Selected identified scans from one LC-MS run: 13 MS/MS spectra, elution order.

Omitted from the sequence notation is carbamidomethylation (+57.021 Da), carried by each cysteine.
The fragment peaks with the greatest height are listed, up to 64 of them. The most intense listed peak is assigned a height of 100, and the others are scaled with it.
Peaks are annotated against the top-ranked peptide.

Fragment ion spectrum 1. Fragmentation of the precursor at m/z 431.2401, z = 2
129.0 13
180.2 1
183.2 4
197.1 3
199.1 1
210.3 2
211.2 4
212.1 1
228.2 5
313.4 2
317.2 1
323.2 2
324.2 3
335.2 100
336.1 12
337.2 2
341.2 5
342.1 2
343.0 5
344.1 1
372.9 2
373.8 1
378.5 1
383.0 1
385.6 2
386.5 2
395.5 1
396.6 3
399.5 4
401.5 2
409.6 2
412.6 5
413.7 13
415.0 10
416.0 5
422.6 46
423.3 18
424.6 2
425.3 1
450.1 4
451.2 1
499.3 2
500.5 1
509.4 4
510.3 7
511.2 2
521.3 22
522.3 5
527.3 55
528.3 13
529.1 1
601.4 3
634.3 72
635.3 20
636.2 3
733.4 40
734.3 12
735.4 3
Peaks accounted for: 335.2 (y2) | 450.1 (y3) | 521.3 (y4) | 634.3 (y5) | 733.4 (y6) | 228.2 (b2) | 341.2 (b3) | 527.3 (b5) | 210.3 (b2-H2O) | 211.2 (b2-NH3) | 323.2 (b3-H2O) | 324.2 (b3-NH3) | 509.4 (b5-H2O) | 510.3 (b5-NH3) | 422.6 (parent-H2O++) | 451.2 (y3 isotope) | 511.2 (b5-NH3 isotope) | 522.3 (y4 isotope) | 528.3 (b5 isotope) | 635.3 (y5 isotope) | 734.3 (y6 isotope)
Candidate: KVLADCR
Assignment confidence: near certain, 99%
Chemical formula: C35H64N12O11S

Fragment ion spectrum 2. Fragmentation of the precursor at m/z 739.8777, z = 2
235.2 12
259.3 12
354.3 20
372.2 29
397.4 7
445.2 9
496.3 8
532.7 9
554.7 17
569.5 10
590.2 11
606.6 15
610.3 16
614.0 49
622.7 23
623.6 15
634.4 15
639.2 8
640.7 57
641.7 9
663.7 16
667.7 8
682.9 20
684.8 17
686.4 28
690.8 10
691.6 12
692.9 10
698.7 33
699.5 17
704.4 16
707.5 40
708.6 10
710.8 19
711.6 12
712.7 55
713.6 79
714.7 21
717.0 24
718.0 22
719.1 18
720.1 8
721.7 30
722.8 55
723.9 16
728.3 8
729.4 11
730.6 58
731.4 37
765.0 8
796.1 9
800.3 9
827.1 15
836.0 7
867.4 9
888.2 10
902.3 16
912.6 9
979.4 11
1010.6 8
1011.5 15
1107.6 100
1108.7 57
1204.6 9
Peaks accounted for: 397.4 (y3) | 496.3 (y4) | 1010.6 (y10) | 1107.6 (y11) | 235.2 (b2) | 372.2 (b3) | 730.6 (parent-H2O++) | 1108.7 (y11 isotope)
Candidate: YAHPGSEGAIVSYK
Assignment confidence: very likely, 90%
Chemical formula: C67H99N17O21

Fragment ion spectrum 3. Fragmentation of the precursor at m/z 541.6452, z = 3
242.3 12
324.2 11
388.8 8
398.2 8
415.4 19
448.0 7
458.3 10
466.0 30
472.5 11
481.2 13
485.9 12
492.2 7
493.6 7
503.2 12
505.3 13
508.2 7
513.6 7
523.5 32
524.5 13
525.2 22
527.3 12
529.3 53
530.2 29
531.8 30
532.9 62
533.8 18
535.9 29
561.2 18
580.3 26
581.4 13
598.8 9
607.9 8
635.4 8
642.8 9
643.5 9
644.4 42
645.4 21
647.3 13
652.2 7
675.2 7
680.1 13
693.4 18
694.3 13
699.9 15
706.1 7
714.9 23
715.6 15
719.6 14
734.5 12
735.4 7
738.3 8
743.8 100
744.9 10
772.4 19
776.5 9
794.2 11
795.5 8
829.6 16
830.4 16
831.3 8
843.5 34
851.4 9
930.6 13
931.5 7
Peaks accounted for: 458.3 (y4) | 529.3 (y5) | 644.4 (y6) | 772.4 (y7) | 829.6 (y8) | 415.4 (y8++) | 930.6 (y9) | 466.0 (y9++) | 642.8 (y13++) | 714.9 (y15++) | 743.8 (y16++) | 580.3 (b7) | 693.4 (b8) | 851.4 (b10) | 706.1 (y15-H2O++) | 505.3 (b6-H2O) | 776.5 (b9-H2O) | 388.8 (b9-H2O++) | 535.9 (parent-H2O+++) | 581.4 (b7 isotope) | 645.4 (y6 isotope) | 931.5 (y9 isotope)
Candidate: HGGSAIGLTGKDAGLIR
Assignment confidence: near certain, 99%
Chemical formula: C69H119N23O22

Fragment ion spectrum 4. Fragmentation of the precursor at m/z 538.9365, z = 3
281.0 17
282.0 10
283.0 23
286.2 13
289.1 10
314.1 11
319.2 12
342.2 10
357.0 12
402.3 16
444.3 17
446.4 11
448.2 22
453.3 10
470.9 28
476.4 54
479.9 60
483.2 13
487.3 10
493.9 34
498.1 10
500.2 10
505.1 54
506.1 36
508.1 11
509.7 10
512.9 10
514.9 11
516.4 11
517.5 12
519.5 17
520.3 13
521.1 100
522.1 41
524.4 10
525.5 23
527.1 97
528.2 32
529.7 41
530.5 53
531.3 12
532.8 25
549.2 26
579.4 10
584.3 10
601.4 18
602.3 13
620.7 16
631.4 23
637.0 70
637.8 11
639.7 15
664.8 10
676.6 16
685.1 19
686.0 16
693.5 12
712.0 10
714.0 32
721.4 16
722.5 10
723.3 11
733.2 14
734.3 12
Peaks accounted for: 319.2 (y3) | 448.2 (y4) | 549.2 (y5) | 527.1 (b6) | 723.3 (b8) | 584.3 (b13++) | 528.2 (b6 isotope)
Candidate: GLGPDSPVASNATESGR
Assignment confidence: near certain, 98%
Chemical formula: C65H107N21O27

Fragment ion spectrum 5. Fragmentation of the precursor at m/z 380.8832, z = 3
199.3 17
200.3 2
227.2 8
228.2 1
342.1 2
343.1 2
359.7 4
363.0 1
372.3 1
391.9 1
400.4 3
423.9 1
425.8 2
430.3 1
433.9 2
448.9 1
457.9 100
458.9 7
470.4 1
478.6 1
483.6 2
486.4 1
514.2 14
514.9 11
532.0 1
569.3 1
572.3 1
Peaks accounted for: 400.4 (y6++) | 457.9 (y7++) | 514.2 (y8++) | 227.2 (b2) | 199.3 (a2)
Candidate: LIDQVLM(+15.99)HR
Assignment confidence: near certain, 99%
Chemical formula: C49H85N15O14S

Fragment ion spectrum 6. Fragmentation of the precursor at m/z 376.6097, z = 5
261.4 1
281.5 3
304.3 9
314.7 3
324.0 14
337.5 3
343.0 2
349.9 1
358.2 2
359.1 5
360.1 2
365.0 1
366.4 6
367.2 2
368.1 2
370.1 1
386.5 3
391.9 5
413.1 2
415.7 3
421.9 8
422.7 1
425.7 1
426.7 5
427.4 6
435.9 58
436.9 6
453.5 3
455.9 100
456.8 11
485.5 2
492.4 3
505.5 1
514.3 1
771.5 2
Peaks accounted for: 391.9 (y6++) | 455.9 (y8++) | 304.3 (y8+++) | 771.5 (b7) | 435.9 (b8++)
Candidate: LTRVEGDVVGAYLHGHR
Assignment confidence: very likely, 90%
Chemical formula: C82H131N27O24

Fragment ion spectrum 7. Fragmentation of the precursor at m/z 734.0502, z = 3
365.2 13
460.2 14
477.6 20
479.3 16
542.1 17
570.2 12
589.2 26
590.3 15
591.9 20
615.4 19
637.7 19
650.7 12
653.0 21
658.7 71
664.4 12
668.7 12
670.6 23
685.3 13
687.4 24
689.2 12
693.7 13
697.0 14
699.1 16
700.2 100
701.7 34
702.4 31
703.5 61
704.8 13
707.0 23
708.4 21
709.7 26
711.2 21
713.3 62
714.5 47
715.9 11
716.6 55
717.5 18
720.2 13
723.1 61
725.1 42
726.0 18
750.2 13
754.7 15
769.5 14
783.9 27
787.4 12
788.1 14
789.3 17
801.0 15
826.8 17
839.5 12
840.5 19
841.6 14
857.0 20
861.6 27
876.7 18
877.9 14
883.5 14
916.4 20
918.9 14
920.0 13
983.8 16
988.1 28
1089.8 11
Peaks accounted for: 460.2 (y4) | 589.2 (y5) | 839.5 (y7) | 861.6 (y14++) | 918.9 (y15++) | 658.7 (y16+++) | 479.3 (b4) | 750.2 (b12++)
Candidate: LLHDSKM(+15.99)IYEDHLEAITR
Assignment confidence: very likely, 90%
Chemical formula: C96H154N26O31S

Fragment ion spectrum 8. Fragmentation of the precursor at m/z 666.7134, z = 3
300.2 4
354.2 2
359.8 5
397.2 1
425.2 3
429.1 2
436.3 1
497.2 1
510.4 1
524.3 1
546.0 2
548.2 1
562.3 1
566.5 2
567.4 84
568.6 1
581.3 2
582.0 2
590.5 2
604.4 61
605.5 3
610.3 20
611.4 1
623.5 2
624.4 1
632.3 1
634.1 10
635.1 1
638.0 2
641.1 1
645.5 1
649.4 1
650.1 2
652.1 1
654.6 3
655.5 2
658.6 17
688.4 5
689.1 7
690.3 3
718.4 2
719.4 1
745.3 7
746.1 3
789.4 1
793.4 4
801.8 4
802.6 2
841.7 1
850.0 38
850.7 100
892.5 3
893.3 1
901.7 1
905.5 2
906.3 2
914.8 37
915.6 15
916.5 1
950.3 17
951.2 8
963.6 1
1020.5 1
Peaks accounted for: 359.8 (y6++) | 638.0 (y11++) | 688.4 (y12++) | 801.8 (y14++) | 850.0 (y15++) | 567.4 (y15+++) | 914.8 (y16++) | 610.3 (y16+++) | 950.3 (y17++) | 634.1 (y17+++) | 300.2 (b3) | 905.5 (y16-H2O++)
Candidate: VAEPLITLAKEDSVSNRR
Assignment confidence: near certain, 99%
Chemical formula: C85H148N26O29

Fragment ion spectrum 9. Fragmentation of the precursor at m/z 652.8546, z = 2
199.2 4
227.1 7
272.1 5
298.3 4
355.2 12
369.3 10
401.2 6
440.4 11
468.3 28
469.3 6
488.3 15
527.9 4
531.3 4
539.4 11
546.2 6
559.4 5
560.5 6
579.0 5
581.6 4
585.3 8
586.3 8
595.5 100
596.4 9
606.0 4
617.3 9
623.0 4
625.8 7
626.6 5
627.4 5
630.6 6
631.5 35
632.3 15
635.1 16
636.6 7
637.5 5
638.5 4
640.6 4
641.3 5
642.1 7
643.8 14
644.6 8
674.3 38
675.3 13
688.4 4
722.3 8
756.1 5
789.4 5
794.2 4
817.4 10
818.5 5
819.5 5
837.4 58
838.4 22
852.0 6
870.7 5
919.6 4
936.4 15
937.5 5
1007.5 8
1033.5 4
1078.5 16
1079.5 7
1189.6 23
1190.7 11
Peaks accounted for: 272.1 (y2) | 401.2 (y3) | 488.3 (y4) | 617.3 (y5) | 674.3 (y6) | 837.4 (y7) | 936.4 (y8) | 1007.5 (y9) | 1078.5 (y10) | 227.1 (b2) | 298.3 (b3) | 369.3 (b4) | 468.3 (b5) | 631.5 (b6) | 688.4 (b7) | 817.4 (b8) | 1033.5 (b10) | 1189.6 (b11) | 595.5 (b11++) | 199.2 (a2) | 440.4 (a5) | 643.8 (parent-H2O++) | 469.3 (b5 isotope) | 632.3 (b6 isotope) | 675.3 (y6 isotope) | 818.5 (b8 isotope) | 838.4 (y7 isotope) | 937.5 (y8 isotope) | 1079.5 (y10 isotope) | 1190.7 (b11 isotope)
Candidate: ILAAVYGESERP
Assignment confidence: near certain, 99%
Chemical formula: C58H93N15O19

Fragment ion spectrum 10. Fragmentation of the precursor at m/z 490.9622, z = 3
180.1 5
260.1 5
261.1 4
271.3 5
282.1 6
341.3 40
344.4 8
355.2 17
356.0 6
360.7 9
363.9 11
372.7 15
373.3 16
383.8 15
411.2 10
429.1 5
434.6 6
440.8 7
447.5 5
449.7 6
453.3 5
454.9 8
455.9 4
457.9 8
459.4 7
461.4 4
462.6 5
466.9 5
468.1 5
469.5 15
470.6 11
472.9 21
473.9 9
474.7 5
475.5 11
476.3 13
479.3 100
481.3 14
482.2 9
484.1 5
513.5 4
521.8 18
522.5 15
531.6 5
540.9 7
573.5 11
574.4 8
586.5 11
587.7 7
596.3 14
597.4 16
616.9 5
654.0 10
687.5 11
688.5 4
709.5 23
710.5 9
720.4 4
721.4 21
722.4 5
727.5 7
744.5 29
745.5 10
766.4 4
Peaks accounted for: 260.1 (y2) | 373.3 (y3) | 573.5 (y5) | 687.5 (y6) | 344.4 (y6++) | 744.5 (y7) | 372.7 (y7++) | 457.9 (y9++) | 521.8 (y10++) | 586.5 (y11++) | 411.2 (b4-H2O) | 596.3 (b6-H2O) | 383.8 (b8-H2O++) | 654.0 (b13-H2O++) | 355.2 (y3-H2O or b7-H2O++) | 597.4 (b12-H2O++ or b6-NH3) | 688.5 (y6 isotope) | 745.5 (y7 isotope)
Candidate: EGIEKGIGNSILIK
Assignment confidence: near certain, 99%
Chemical formula: C65H115N17O21

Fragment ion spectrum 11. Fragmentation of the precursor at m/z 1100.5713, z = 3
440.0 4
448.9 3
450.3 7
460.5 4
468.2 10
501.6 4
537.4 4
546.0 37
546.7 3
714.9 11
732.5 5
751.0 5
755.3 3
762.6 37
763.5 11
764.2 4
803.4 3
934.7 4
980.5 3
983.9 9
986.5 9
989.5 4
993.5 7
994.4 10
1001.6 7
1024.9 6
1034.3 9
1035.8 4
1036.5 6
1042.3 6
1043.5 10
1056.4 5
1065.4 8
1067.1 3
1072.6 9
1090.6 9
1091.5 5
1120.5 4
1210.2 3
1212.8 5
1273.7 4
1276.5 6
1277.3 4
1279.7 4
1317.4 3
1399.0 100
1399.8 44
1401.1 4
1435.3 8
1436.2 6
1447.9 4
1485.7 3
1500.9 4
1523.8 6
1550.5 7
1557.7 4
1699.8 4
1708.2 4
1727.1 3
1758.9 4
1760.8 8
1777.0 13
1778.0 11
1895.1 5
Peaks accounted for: 448.9 (y8++) | 993.5 (y9) | 1090.6 (y10) | 546.0 (y10++) | 1523.8 (y15) | 762.6 (y15++) | 983.9 (y19++) | 1212.8 (y23++) | 1399.0 (y26++) | 1777.0 (b16) | 1034.3 (b19++) | 1273.7 (b25++) | 1072.6 (y10-H2O) | 1758.9 (b16-H2O) | 1091.5 (y10 isotope) | 1778.0 (b16 isotope)
Candidate: TTETAPFQDTEINQVTPPPAAPPAAPRQEPK
Assignment confidence: very likely, 90%
Chemical formula: C145H227N39O49

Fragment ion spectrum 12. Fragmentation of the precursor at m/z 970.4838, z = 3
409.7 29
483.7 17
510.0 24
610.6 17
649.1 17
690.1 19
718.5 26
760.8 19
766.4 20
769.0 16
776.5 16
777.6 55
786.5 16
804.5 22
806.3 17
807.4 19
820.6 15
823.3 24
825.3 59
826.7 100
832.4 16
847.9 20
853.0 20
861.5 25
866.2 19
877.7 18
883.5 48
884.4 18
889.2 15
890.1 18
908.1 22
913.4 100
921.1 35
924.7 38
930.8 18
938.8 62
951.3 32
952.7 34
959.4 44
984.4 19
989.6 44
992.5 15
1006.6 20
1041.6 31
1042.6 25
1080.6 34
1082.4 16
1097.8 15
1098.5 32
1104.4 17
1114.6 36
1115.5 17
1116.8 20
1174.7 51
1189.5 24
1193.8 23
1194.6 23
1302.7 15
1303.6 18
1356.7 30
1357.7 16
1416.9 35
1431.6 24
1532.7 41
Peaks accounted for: 786.5 (y7) | 883.5 (y8) | 1041.6 (y10) | 1302.7 (y12) | 1416.9 (y13) | 777.6 (y14++) | 951.3 (y17++) | 826.7 (y21+++) | 913.4 (y23+++) | 718.5 (b6) | 1080.6 (b9) | 1193.8 (b10) | 1356.7 (b11) | 804.5 (b13++) | 861.5 (b14++) | 992.5 (b8-NH3) | 884.4 (y8 isotope) | 1042.6 (y10 isotope) | 1357.7 (b11 isotope)
Candidate: GDYPREYQALYHNNFGTPLLEQGAR
Assignment confidence: near certain, 99%
Chemical formula: C130H189N37O40

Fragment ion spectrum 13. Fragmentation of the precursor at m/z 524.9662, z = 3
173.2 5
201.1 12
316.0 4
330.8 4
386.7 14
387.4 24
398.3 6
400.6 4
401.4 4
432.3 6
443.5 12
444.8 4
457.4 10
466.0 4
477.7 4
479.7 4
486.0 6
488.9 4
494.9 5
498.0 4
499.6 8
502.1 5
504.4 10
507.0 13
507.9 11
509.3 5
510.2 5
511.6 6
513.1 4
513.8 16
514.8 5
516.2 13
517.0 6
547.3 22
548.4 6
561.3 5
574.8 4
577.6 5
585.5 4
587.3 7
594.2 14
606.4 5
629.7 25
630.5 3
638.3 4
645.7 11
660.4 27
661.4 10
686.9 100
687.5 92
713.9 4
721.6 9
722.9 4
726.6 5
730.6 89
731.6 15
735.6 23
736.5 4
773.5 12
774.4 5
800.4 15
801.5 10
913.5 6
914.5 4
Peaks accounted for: 432.3 (y3) | 547.3 (y4) | 660.4 (y5) | 773.5 (y6) | 387.4 (y6++) | 594.2 (y10++) | 629.7 (y11++) | 686.9 (y12++) | 730.6 (y13++) | 201.1 (b2) | 516.2 (b5) | 800.4 (b8) | 913.5 (b9) | 457.4 (b9++) | 513.8 (b10++) | 713.9 (b13++) | 173.2 (a2) | 548.4 (y4 isotope) | 661.4 (y5 isotope) | 774.4 (y6 isotope) | 914.5 (b9 isotope)
Candidate: LSDAEKGVLLDWVK
Assignment confidence: near certain, 99%
Chemical formula: C72H117N17O22

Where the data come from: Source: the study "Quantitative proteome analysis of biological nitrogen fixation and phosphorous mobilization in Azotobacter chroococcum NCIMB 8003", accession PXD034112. The sample: organism: Azotobacter chroococcum; strain: NCIMB 8003; material: cells. Protein digestion was performed with trypsin. Spectra were recorded on Orbitrap Fusion using CID fragmentation. Low-resolution MS/MS; allow 0.5 m/z on fragment masses.